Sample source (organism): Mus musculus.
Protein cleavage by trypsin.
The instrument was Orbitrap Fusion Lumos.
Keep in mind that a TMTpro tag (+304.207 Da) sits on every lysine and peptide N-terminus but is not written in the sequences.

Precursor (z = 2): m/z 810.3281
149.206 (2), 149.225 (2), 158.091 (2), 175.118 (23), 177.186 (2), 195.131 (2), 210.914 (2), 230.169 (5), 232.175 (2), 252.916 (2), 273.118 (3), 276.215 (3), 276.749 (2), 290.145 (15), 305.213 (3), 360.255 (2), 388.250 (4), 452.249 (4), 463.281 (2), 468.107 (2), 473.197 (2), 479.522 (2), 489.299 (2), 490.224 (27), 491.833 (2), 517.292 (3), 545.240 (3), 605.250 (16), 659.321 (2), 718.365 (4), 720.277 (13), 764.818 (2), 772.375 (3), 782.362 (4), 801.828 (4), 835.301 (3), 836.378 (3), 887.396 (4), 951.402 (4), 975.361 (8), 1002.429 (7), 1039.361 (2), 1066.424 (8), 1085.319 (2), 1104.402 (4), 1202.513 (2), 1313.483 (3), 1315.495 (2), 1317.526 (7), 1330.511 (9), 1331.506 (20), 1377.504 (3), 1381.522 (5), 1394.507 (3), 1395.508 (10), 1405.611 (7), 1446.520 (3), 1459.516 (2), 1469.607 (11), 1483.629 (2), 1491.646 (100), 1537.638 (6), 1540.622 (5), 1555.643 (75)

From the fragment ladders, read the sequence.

The 2+ precursor ion, m/z 810.3281, has neutral mass 1618.642 Da.

The y-ion series, read from the C-terminus, with a start of 19.018 (water plus a proton):
y1 175.118: +156.100 = R
y2 290.145: +115.027 = D
y4 490.224: +200.079 = perhaps A + E, or C + P (order unknown)
y5 605.250: +115.026 = D
y6 720.277: +115.027 = D
y7 835.301: +115.024 = D
y9 1039.361: +204.060 = perhaps C + T, or G + M(+15.99) (order unknown)
Mass difference, last y ion to MH+: 580.29 = perhaps E + M(+15.99), after taking off the terminal +304.21 (order unknown)

Starting from a proton (1.007), the b series reads from the N-terminus:
b1 452.249: +451.242 = M(+15.99) with the terminal +304.21
b? 1330.511: +878.262 = residues not identified by this step
What is left from the last b ion to MH+ less water: 271.13 = perhaps D + R (order unknown)

b 452.249 plus y 1039.361 differs from the neutral mass plus two protons by 129.05 = E

Putting the steps together: M[+15.9949]E<204.060>DDD<200.079>DR. This is not a full sequence.

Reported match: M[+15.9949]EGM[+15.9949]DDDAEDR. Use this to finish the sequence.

GM[+15.9949] weighs 204.057, for the gap of 204.060.
AE weighs 200.080, for the gap of 200.079.
Its calculated mass is 1618.641 Da, and the precursor gives 1618.642.

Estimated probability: 99%
Peak annotations:
175.118 → y1+
290.145 → y2+
490.224 → y4+
605.250 → y5+
720.277 → y6+
835.301 → y7+
1039.361 → y9+
452.249 → b1+
1330.511 → b9+
158.091 → y1-NH3+
273.118 → y2-NH3+
473.197 → y4-NH3+
975.361 → y9-CH4SO+
1104.402 → y10-CH4SO+
517.292 → b2-CH4SO+
836.378 → b5-CH4SO+
951.402 → b6-CH4SO+
1066.424 → b7-CH4SO+
305.213 → cleaved tag